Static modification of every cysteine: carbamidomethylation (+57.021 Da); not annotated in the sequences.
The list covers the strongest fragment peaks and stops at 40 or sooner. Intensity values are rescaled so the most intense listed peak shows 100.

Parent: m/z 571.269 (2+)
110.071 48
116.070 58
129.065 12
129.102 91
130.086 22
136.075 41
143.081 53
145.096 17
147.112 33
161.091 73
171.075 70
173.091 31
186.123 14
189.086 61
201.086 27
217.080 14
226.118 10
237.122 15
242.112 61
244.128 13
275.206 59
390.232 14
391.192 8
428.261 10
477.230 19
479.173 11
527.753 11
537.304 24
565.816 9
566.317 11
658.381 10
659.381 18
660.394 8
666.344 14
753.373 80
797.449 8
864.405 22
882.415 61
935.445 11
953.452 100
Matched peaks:
- y(1), 147.112
- y(2), 275.206
- y(3), 390.232
- y(4), 537.304
- y(5), 666.344
- y(6), 753.373
- y(7), 882.415
- y(8), 953.452
- y(8)(2+), 477.230
- y(9)(2+), 527.753
- b(2), 189.086
- y(1)-H2O, 129.102
- y(1)-NH3, 130.086
- y(7)-H2O, 864.405
- y(8)-H2O, 935.445
- b(2)-H2O, 171.075
- b(3)-H2O, 242.112
- a(2), 161.091
- int(TA-CO), 145.096
- int(TA), 173.091
- int(AE), 201.086
- int(ES), 217.080
- int(DK), 244.128
- int(FDK), 391.192
- int(SEFD), 479.173
Call: STAESEFDKK
Reliability: 99%
PTMs: none | Matched intensity: 75% | Bond coverage: 9 of 9 | Precursor neutral mass: 1140.523 Da | Termini: one end was not made by the enzyme | Order not shown by the fragments: none

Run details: The proteins were cleaved with trypsin. Acquired on Orbitrap Exploris 480 with HCD.